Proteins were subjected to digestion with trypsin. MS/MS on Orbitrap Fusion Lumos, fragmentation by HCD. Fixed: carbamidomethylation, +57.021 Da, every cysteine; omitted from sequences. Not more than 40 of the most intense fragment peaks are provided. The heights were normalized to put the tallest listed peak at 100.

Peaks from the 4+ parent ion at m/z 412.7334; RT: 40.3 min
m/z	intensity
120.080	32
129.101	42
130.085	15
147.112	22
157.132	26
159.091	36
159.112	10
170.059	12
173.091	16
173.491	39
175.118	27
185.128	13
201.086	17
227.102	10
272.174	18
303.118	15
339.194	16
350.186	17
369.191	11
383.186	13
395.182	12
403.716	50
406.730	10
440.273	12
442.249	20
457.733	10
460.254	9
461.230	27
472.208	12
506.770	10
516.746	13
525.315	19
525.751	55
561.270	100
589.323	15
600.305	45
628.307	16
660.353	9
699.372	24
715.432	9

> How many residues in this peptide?
Its length is 14 residues.

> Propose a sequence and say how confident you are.
KLHASVEALVCHRK
Match confidence: almost certain

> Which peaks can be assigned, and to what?
600.305,y4
129.101,y1-H2O
699.372,y5
147.112,y1
442.249,y7++
350.186,y5++
130.085,y1-NH3
440.273,y3
506.770,y8++
406.730,y6++